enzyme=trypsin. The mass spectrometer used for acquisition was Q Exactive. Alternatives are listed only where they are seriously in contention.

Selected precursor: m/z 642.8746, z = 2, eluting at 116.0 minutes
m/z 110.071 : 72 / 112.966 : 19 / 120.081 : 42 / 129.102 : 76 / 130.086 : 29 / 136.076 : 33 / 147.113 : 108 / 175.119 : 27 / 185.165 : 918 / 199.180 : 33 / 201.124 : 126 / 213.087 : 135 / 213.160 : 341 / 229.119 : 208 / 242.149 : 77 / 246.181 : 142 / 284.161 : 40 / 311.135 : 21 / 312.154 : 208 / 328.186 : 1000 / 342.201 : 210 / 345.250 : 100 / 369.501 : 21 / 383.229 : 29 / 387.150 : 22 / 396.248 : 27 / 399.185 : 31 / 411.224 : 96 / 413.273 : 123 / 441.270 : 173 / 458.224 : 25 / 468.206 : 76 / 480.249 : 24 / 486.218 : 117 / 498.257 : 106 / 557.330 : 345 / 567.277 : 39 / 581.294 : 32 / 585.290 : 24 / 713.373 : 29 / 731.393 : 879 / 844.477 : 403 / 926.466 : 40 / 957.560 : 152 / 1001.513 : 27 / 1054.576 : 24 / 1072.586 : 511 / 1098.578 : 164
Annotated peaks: y1 = 147.113, y2 = 246.181, y3 = 345.250, y5 = 557.330, y7 = 731.393, y8 = 844.477, y9 = 957.560, y10 = 1072.586, b2 = 213.160, b3 = 328.186, b4 = 441.270, y1-H2O = 129.102, y1-NH3 = 130.086, y10-H2O = 1054.576, a2 = 185.165, a4 = 413.273, internal IS = 201.124, internal PD = 213.087, internal ID = 229.119, internal PDV = 312.154, internal IDL = 342.201, internal SSPD = 387.150, internal SPDV = 399.185, internal PDVV = 411.224
Candidates: {"VIDLISSPDVVK": 0.99}
Elemental formula: C58H101N13O19; Calculated mass: 1283.7337 Da; Backbone bonds with an ion: 8 of 11; Precursor neutral mass: 1283.735 Da; Residues whose order the peaks leave open: V1-I2, P8-D9